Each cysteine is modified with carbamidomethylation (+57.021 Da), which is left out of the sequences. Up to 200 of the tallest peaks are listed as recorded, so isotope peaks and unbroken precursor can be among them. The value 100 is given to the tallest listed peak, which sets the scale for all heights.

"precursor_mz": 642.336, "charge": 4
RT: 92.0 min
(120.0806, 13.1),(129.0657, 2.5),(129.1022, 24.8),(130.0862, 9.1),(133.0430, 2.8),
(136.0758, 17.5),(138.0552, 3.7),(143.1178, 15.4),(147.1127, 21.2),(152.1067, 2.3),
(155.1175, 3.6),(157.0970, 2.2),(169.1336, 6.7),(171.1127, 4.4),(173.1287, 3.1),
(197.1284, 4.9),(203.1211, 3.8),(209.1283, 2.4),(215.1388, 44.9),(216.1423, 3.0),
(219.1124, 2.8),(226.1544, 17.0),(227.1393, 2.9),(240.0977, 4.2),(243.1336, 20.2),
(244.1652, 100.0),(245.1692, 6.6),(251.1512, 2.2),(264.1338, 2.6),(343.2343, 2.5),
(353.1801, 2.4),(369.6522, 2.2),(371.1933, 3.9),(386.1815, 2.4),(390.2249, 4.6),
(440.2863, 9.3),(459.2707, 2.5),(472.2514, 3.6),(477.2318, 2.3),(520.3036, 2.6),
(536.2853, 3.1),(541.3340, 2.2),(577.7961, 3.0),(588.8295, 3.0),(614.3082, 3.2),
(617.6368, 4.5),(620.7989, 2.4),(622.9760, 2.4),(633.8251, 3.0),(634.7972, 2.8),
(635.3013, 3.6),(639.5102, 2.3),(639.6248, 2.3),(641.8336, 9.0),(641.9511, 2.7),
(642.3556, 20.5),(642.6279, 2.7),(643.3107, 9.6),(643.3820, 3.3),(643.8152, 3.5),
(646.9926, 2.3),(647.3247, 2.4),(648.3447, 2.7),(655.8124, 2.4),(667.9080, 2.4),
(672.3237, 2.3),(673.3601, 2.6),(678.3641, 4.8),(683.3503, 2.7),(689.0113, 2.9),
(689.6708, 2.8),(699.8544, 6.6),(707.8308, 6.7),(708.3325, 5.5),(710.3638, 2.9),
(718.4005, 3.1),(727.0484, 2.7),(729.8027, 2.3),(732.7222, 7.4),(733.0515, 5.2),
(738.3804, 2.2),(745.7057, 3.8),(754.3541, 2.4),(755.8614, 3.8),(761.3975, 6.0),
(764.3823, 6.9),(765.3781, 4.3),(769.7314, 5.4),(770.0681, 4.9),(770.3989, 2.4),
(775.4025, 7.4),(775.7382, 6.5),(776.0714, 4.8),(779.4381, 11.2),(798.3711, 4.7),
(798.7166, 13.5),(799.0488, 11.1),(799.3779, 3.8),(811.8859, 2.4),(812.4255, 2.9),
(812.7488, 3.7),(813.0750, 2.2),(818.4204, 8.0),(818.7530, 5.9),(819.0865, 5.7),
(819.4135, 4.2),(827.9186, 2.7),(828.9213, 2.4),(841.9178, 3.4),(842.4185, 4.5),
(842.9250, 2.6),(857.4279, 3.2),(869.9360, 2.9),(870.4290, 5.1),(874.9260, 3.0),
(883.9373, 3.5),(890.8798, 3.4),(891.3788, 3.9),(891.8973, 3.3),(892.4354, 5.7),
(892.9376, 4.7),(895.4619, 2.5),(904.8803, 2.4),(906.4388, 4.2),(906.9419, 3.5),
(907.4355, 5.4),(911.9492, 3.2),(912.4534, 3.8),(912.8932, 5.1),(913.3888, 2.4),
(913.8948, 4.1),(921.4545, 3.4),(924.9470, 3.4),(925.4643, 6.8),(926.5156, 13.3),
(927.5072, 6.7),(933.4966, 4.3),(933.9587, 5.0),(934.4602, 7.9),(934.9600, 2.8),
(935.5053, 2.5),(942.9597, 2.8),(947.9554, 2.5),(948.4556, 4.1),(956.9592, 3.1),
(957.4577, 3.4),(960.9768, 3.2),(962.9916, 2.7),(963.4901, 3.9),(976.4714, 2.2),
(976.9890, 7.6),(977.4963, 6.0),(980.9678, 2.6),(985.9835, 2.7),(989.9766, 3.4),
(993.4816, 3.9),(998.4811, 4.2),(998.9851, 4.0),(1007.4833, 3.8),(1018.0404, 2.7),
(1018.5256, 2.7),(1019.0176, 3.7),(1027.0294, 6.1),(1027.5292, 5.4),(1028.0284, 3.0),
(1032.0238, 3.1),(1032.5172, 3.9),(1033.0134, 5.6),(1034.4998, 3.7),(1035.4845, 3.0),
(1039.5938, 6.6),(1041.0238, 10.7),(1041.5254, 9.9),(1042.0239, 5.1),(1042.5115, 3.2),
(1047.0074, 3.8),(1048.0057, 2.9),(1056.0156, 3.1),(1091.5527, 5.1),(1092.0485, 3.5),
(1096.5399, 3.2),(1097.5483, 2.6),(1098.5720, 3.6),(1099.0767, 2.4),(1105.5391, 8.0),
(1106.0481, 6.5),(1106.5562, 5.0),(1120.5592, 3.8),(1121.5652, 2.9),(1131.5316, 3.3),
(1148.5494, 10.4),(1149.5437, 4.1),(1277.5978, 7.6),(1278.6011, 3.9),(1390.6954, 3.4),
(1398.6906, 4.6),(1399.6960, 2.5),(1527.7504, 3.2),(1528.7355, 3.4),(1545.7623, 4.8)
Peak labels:
  147.11 y1
  244.17 y2
  343.23 y3
  440.29 y4
  541.33 y5
  779.44 y7
  390.22 y7 2+
  926.52 y8
  1039.59 y9
  520.30 y9 2+
  588.83 y10 2+
  935.51 y15 2+
  678.36 y16 3+
  1098.57 y17 2+
  732.72 y17 3+
  775.40 y18 3+
  818.42 y19 3+
  243.13 b2
  371.19 b3
  1277.60 b9
  1390.70 b10
  1527.75 b11
  764.38 b11 2+
  962.99 b14 2+
  129.10 y1-H2O
  130.09 y1-NH3
  226.15 y2-H2O
  227.14 y2-NH3
  353.18 b3-H2O
  998.48 b7-H2O
  755.86 b11-NH3 2+
  215.14 a2
  169.13 internal-PV-CO
  197.13 internal-PV
  251.15 internal-IH
  386.18 internal-FHT
  120.08 Imm-F
  136.08 Imm-Y
  216.14 a2 13C
  245.17 y2 13C
  733.05 y17 3+ 13C
  775.74 y18 3+ 13C
  776.07 y18 3+ 13C2
  818.75 y19 3+ 13C
  819.09 y19 3+ 13C2
  819.41 y19 3+ 13C3
  963.49 b14 2+ 13C
  1099.08 y17 2+ 13C
  1278.60 b9 13C
Top candidate: LEQYYYRNFIHLFHTTPVPK
ID confidence: 99%
Alternatives: nothing close
Modifications: none
Theoretical neutral mass: 2565.3169 Da
Matched intensity: 43%
Bond coverage: 16 of 19
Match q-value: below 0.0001
Neutral mass: 2565.315 Da
Residues the ladder does not order: Y6-F9

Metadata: Digested with trypsin. For these measurements the instrument was Orbitrap Exploris 480 and fragmentation was done by HCD.